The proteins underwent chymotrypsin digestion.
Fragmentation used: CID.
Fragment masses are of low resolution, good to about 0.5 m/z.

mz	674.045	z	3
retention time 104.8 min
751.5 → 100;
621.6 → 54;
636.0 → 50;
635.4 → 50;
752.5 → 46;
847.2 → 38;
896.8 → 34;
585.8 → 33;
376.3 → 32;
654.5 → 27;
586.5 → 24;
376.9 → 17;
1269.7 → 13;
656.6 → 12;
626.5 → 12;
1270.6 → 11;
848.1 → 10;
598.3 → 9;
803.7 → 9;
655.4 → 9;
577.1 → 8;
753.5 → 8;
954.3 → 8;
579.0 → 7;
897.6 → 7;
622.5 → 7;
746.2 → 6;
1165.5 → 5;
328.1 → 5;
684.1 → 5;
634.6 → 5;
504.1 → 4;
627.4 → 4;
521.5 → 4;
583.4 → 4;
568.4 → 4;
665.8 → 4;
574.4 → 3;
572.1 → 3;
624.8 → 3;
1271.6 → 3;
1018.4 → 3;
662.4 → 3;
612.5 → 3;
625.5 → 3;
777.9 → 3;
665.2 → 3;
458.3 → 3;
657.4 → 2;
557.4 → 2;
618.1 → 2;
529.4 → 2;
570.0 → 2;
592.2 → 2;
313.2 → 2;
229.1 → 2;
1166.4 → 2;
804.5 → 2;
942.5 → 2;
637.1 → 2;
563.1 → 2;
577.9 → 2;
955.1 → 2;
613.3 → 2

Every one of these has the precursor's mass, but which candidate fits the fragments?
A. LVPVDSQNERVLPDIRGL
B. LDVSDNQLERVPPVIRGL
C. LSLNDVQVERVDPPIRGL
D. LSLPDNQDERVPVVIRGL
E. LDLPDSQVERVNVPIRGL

Best fit: B
Match counts for b and y ions: 3 for A, 19 for B, 5 for C, 8 for D and 9 for E.

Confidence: 0.99
Fragment matches:
  751.5 y7
  635.4 b11^2+
  752.5 y7 13C
  847.2 y15^2+
  896.8 y16^2+
  585.8 b10^2+
  376.3 y7^2+
  654.5 y6
  1269.7 b11
  626.5 b11-18^2+
  1270.6 b11 13C
  598.3 y16^3+
  803.7 y14^2+
  655.4 y6 13C
  577.1 b10-18^2+
  954.3 y17^2+
  746.2 y13^2+
  684.1 b12^2+
  504.1 y9^2+
  568.4 y10^2+
  458.3 y4
  557.4 y5
  229.1 b2